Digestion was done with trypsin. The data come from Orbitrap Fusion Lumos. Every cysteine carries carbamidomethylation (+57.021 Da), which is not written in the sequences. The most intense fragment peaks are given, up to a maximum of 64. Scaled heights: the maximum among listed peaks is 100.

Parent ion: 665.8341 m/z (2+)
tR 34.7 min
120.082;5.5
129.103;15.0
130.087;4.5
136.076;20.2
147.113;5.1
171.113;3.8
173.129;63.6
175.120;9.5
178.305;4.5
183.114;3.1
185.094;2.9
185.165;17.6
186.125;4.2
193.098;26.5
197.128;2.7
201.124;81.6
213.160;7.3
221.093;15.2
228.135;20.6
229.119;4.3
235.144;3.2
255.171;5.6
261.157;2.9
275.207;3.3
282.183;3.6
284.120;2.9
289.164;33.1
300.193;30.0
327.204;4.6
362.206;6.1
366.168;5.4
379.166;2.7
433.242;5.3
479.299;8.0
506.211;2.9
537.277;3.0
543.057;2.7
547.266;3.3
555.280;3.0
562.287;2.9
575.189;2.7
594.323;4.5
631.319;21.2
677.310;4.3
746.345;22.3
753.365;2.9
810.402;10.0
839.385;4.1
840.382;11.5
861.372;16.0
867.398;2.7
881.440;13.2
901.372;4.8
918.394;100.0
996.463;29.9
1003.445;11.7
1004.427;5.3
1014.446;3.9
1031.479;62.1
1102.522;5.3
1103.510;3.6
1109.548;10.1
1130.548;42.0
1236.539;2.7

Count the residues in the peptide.
The peptide has 12 residues.

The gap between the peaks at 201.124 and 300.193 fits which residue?
The peaks are 99.069 apart, matching valine (V) with residue mass 99.068.

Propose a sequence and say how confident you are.
TVVLGDDNIDNR
Estimated confidence: almost certain

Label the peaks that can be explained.
918.394: y(8)
201.124: b(2)
173.129: a(2)
1031.479: y(9)
1130.548: y(10)
289.164: y(2)
300.193: b(3)
746.345: y(6)
631.319: y(5)
228.135: NI internal
185.165: VL-CO internal
861.372: y(7)
175.120: y(1)
213.160: VL internal
901.372: y(8)-NH3
229.119: ID internal
1014.446: y(9)-NH3
171.113: LG internal
282.183: b(3)-H2O
183.114: b(2)-H2O
Apparently also in the isolation window: GYIDASEDGFKK (2+), giving y(1) 147.113, b(2) 221.093, y(2) 275.207, y(4) 479.299, y(5) 594.323, y(7) 810.402, y(8) 881.440, y(9) 996.463, y(10) 1109.548